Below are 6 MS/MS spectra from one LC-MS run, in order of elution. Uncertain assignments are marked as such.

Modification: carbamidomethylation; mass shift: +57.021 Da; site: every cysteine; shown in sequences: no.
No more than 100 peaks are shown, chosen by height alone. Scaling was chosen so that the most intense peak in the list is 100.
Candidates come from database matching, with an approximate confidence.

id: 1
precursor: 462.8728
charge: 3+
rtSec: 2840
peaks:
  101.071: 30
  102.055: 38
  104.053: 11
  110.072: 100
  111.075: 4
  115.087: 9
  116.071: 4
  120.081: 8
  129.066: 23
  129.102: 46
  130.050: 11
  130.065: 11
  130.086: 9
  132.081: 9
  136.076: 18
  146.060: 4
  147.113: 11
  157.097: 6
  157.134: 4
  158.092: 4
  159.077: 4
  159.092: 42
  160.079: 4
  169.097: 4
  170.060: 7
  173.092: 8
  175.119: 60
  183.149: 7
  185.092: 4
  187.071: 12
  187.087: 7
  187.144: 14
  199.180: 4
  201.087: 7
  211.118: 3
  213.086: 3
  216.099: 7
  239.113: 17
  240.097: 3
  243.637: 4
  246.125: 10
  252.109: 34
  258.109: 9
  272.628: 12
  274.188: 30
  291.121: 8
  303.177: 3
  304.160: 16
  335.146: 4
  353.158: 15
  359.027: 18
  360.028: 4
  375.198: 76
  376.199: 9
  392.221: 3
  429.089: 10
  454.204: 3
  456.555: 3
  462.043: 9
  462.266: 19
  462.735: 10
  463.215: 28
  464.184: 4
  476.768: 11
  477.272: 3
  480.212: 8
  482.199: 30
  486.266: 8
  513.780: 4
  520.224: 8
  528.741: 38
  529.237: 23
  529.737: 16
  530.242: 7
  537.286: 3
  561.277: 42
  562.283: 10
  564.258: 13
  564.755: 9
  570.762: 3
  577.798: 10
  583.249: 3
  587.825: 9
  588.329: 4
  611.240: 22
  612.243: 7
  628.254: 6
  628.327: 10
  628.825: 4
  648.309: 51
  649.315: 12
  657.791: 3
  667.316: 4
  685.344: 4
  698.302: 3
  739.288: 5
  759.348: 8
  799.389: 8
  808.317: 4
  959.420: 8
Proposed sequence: AGEAPCNHEIMR via the M+2 peak, 90%
Explained intensity: 28%; Bonds covered: 7 of 11
Peak labels:
* 101.071 = a2
* 102.055 = Imm-E
* 104.053 = Imm-M
* 110.072 = Imm-H
* 111.075 = Imm-H iso1
* 129.066 = b2
* 158.092 = y1-NH3
* 175.119 = y1
* 240.097 = b3-H2O
* 258.109 = b3
* 480.212 = y7^2+
* 520.224 = y8-NH3^2+
* 528.741 = y8^2+
* 564.258 = y9^2+
* 564.755 = y9^2+ iso1
* 685.344 = y5
* 799.389 = y6
* 959.420 = y7

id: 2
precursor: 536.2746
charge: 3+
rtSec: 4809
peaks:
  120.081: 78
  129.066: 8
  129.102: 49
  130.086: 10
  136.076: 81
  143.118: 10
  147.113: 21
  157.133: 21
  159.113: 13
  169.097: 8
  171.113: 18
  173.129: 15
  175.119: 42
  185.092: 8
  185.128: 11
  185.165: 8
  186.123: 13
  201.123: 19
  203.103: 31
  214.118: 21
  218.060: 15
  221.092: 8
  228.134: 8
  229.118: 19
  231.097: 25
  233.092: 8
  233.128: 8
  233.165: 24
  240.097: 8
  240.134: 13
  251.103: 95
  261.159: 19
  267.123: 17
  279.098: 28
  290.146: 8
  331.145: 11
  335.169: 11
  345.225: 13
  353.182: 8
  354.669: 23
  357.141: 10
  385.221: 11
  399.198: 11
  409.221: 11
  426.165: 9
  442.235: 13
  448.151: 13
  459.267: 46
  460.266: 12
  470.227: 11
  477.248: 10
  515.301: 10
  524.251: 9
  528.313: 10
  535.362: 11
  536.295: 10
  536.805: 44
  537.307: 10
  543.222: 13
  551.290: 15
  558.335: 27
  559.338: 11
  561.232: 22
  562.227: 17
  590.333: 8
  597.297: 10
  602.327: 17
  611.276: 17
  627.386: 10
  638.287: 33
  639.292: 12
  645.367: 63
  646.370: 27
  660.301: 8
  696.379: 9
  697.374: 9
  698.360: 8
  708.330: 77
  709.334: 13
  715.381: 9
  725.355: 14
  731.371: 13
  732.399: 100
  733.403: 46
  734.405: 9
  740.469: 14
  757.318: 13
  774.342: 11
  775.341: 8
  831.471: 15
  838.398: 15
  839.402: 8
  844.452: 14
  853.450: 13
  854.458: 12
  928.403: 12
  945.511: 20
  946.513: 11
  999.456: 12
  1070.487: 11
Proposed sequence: TEGCIVNVSSVNGLR via the M+2 peak, 99%
Explained intensity: 30%; Bonds covered: 11 of 14
Peak labels:
* 175.119 = y1
* 203.103 = a2
* 231.097 = b2
* 331.145 = internal GCI
* 345.225 = y3
* 448.151 = b4
* 459.267 = y4
* 543.222 = b5-H2O
* 558.335 = y5
* 559.338 = y5 iso1
* 561.232 = b5
* 645.367 = y6
* 646.370 = y6 iso1
* 660.301 = b6
* 732.399 = y7
* 733.403 = y7 iso1
* 734.405 = y7 iso2
* 757.318 = b7-NH3
* 774.342 = b7
* 775.341 = b7 iso1
* 831.471 = y8
* 945.511 = y9
* 946.513 = y9 iso1

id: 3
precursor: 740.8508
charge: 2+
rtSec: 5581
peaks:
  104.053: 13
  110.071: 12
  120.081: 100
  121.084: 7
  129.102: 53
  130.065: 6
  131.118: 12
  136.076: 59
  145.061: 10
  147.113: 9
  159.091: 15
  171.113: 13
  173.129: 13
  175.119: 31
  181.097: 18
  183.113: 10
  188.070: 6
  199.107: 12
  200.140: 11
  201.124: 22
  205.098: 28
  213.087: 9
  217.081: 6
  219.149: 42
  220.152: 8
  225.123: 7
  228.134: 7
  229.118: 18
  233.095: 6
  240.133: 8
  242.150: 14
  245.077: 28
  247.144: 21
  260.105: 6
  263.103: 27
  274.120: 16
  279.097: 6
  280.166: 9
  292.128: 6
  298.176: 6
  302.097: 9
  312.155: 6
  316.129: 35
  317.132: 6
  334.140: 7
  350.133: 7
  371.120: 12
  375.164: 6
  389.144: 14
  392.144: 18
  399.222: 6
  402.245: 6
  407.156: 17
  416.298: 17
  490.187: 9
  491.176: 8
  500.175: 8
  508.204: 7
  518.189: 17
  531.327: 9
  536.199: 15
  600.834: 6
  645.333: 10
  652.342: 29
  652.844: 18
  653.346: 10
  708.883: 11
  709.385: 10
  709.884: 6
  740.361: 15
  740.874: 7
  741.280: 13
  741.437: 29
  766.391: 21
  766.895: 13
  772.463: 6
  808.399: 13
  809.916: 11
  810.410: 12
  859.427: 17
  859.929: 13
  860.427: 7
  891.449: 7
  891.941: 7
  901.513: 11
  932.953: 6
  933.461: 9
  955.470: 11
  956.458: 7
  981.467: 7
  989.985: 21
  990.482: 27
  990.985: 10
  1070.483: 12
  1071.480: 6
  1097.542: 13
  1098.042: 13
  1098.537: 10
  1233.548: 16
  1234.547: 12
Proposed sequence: FVYDFYQDQVR via the M+1 peak, 95%
Explained intensity: 26%; Bonds covered: 7 of 10
Peak labels:
* 120.081 = Imm-F
* 121.084 = Imm-F iso1
* 136.076 = Imm-Y
* 175.119 = y1
* 219.149 = a2
* 220.152 = a2 iso1
* 247.144 = b2
* 402.245 = y3
* 407.156 = internal YQD
* 645.333 = y5
* 808.399 = y6
* 955.470 = y7
* 1070.483 = y8
* 1071.480 = y8 iso1
* 1233.548 = y9
* 1234.547 = y9 iso1

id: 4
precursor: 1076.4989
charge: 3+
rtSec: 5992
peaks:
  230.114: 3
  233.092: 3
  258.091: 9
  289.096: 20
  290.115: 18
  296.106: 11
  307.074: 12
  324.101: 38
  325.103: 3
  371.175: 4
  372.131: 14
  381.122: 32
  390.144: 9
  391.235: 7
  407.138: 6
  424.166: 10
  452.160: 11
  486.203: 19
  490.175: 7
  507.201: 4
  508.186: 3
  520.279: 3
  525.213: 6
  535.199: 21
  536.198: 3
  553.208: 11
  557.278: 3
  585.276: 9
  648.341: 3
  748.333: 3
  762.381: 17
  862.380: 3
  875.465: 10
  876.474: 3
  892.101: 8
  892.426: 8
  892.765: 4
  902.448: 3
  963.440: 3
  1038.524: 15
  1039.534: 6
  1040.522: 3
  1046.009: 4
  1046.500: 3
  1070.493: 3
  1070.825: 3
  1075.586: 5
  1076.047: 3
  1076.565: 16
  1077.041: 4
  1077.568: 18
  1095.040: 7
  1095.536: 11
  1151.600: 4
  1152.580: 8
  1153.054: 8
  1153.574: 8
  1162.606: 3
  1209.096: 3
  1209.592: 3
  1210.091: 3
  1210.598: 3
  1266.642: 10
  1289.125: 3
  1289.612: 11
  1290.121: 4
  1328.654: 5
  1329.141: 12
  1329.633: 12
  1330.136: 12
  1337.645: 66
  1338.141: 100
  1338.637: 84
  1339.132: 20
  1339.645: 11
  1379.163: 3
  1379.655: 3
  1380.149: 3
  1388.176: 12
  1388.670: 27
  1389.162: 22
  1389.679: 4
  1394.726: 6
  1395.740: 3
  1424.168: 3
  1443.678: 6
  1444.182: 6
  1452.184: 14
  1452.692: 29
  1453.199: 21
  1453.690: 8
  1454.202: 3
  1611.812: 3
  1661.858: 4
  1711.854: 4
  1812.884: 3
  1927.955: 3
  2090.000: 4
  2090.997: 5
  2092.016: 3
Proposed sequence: YCGATPCLDVYNTTTDKDIYINQEMIK via the M+1 peak, 98%
Explained intensity: 78%; Bonds covered: 19 of 26
Peak labels:
* 230.114 = internal GAT
* 258.091 = internal PC
* 289.096 = internal CGA
* 296.106 = a2
* 324.101 = b2
* 325.103 = b2 iso1
* 371.175 = internal PCL
* 381.122 = b3
* 390.144 = internal CGAT
* 391.235 = y3
* 424.166 = a4
* 452.160 = b4
* 486.203 = internal PCLD
* 520.279 = y4
* 525.213 = a5
* 535.199 = b5-H2O
* 536.198 = b5-H2O iso1
* 553.208 = b5
* 648.341 = y5
* 748.333 = internal PCLDVY
* 762.381 = y6
* 875.465 = y7
* 876.474 = y7 iso1
* 1038.524 = y8
* 1039.534 = y8 iso1
* 1070.493 = precursor-NH3^3+
* 1070.825 = precursor-NH3^3+ iso1
* 1095.040 = y18^2+
* 1095.536 = y18^2+ iso1
* 1151.600 = y9
* 1209.096 = y20^2+
* 1209.592 = y20^2+ iso1
* 1210.091 = y20^2+ iso2
* 1210.598 = y20^2+ iso3
* 1266.642 = y10
* 1289.125 = y21^2+
* 1328.654 = y22-H2O^2+
* 1329.141 = y22-NH3^2+
* 1329.633 = y22-NH3^2+ iso1
* 1330.136 = y22-NH3^2+ iso2
* 1337.645 = y22^2+
* 1338.141 = y22^2+ iso1
* 1338.637 = y22^2+ iso2
* 1339.132 = y22^2+ iso3
* 1379.163 = y23-H2O^2+
* 1379.655 = y23-H2O^2+ iso1
* 1380.149 = y23-H2O^2+ iso2
* 1388.176 = y23^2+
* 1388.670 = y23^2+ iso1
* 1389.162 = y23^2+ iso2
* 1394.726 = y11
* 1395.740 = y11 iso1
* 1443.678 = y25-NH3^2+
* 1444.182 = y25-NH3^2+ iso1
* 1452.184 = y25^2+
* 1452.692 = y25^2+ iso1
* 1453.199 = y25^2+ iso2
* 1453.690 = y25^2+ iso3
* 1711.854 = y14
* 1812.884 = y15
* 2090.000 = y17
* 2090.997 = y17 iso1
* 2092.016 = y17 iso2

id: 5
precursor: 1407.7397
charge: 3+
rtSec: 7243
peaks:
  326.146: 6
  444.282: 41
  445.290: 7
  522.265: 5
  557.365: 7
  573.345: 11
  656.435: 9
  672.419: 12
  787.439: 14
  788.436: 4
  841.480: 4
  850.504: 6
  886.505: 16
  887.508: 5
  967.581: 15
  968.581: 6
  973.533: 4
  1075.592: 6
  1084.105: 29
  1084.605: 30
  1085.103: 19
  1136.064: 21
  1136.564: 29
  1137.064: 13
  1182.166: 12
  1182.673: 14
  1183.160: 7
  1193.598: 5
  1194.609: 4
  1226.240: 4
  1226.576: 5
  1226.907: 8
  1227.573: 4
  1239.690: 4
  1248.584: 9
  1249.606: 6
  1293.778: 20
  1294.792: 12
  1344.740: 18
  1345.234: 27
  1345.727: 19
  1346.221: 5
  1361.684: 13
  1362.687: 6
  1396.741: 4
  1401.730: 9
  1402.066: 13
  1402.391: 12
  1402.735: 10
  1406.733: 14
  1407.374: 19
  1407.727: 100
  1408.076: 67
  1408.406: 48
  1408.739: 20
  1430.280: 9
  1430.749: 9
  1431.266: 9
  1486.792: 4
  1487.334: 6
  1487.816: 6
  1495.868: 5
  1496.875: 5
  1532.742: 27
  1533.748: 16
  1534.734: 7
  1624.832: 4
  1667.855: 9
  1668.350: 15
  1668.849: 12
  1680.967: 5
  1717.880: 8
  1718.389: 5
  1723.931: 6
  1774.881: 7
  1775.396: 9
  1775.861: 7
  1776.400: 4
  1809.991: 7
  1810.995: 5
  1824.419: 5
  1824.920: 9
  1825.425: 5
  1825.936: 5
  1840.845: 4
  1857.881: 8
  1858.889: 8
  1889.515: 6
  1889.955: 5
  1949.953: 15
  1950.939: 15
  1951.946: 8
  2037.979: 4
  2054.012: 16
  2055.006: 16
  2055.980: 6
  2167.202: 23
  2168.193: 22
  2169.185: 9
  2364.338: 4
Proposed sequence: KLTMVVDVSCDIGNPNNPVPFIENATTPTKPVDVLPLSK via the M+1 peak, 99%
Explained intensity: 54%; Bonds covered: 19 of 38
Peak labels:
* 326.146 = internal NPN
* 444.282 = y4
* 522.265 = internal PNNPV
* 557.365 = y5
* 573.345 = b5
* 656.435 = y6
* 672.419 = b6
* 787.439 = b7
* 788.436 = b7 iso1
* 886.505 = b8
* 887.508 = b8 iso1
* 967.581 = y9
* 968.581 = y9 iso1
* 973.533 = b9
* 1075.592 = y20-NH3^2+
* 1084.105 = y20^2+
* 1084.605 = y20^2+ iso1
* 1085.103 = y20^2+ iso2
* 1182.166 = y22^2+
* 1182.673 = y22^2+ iso1
* 1248.584 = b11
* 1293.778 = y12
* 1294.792 = y12 iso1
* 1344.740 = y25^2+
* 1345.234 = y25^2+ iso1
* 1345.727 = y25^2+ iso2
* 1346.221 = y25^2+ iso3
* 1361.684 = b12
* 1362.687 = b12 iso1
* 1401.730 = y26^2+
* 1430.280 = y27^2+
* 1486.792 = y28^2+
* 1495.868 = y14
* 1496.875 = y14 iso1
* 1532.742 = b14
* 1533.748 = b14 iso1
* 1667.855 = y31^2+
* 1668.350 = y31^2+ iso1
* 1668.849 = y31^2+ iso2
* 1680.967 = y16
* 1774.881 = y33^2+
* 1775.396 = y33^2+ iso1
* 1809.991 = y17
* 1810.995 = y17 iso1
* 1824.419 = y34^2+
* 1824.920 = y34^2+ iso1
* 1825.425 = y34^2+ iso2
* 1825.936 = y34^2+ iso3
* 1840.845 = b17-NH3
* 1857.881 = b17
* 1858.889 = b17 iso1
* 2054.012 = b19
* 2055.006 = b19 iso1
* 2167.202 = y20
* 2168.193 = y20 iso1
* 2169.185 = y20 iso2

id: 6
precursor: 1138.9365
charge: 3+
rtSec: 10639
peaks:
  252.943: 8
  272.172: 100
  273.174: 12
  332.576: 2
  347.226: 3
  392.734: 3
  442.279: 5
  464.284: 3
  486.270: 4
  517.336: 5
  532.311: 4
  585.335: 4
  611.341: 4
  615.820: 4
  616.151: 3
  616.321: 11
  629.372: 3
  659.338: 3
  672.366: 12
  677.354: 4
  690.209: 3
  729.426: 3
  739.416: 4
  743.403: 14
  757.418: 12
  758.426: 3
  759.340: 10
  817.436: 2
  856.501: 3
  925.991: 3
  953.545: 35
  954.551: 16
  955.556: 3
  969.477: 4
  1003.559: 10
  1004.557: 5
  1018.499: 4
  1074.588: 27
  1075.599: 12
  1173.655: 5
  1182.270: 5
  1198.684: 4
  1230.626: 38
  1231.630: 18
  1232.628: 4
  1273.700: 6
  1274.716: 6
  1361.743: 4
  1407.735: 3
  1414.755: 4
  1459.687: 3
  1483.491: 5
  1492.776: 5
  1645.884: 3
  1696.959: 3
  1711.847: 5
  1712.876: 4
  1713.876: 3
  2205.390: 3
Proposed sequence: LGPLTFQPVPFSQQGNPIMSTVAFLASVVDPR via the M+1 peak, 80%; alternatively LGPLTFQPVPFSQQGN(deam)PIMSTVAFLASVVDPR, 5%
A deamidated peptide is hard to tell from a heavier isotope of the unmodified one.
Peak labels (best match):
* 272.172 = y2
* 273.174 = y2 iso1
* 464.284 = b5-H2O
* 486.270 = y4
* 585.335 = y5
* 629.372 = b6
* 672.366 = y6
* 729.426 = a7
* 739.416 = b7-H2O
* 743.403 = y7
* 757.418 = b7
* 758.426 = b7 iso1
* 856.501 = y8
* 953.545 = b9
* 954.551 = b9 iso1
* 955.556 = b9 iso2
* 1003.559 = y9
* 1004.557 = y9 iso1
* 1074.588 = y10
* 1075.599 = y10 iso1
* 1173.655 = y11
* 1361.743 = y13
* 1492.776 = y14
* 1711.847 = b16

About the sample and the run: The sample was taken from Nematostella vectensis. The peptides result from digestion with trypsin. The spectra come from Q Exactive, and fragmentation was by HCD.